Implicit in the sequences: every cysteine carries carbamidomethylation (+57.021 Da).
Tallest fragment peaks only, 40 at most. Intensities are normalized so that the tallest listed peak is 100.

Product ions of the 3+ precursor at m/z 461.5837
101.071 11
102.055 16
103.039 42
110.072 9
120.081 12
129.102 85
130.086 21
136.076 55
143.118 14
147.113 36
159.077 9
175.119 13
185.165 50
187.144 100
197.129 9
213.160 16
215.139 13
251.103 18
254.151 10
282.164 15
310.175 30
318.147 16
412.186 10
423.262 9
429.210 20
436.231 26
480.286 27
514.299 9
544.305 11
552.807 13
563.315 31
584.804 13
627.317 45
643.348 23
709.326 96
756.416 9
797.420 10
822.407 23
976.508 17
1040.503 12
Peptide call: TIKNEGIM[Oxidation]GLYK (99%)
Elemental formula: C61H103N15O19S
Precursor mass error: +1.3 ppm
Matched intensity: 61%
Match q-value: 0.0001
From protein: Mitochondrial 2-oxodicarboxylate carrier 2 (ODC2, Q99297)
Location: 163-174
Taxon: Saccharomyces cerevisiae
What each peak is: 147.113 (y1); 310.175 (y2); 423.262 (y3); 480.286 (y4); 627.317 (y5); 797.420 (y7); 1040.503 (y9); 584.804 (y10 2+); 215.139 (b2); 643.348 (b6); 756.416 (b7); 129.102 (y1-H2O); 130.086 (y1-NH3); 563.315 (y5-CH4SO); 976.508 (y9-CH4SO); 552.807 (y10-CH4SO 2+); 197.129 (b2-H2O); 187.144 (a2); 318.147 (internal GIM[Oxidation]); 429.210 (internal KNEG); 102.055 (imm. E); 136.076 (imm. Y)

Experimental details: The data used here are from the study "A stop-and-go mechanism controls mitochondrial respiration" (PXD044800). In terms of species, the sample is from Saccharomyces cerevisiae. Experimental condition: material: mitochondria. The sample was digested using trypsin. Acquisition instrument: Orbitrap Exploris 480.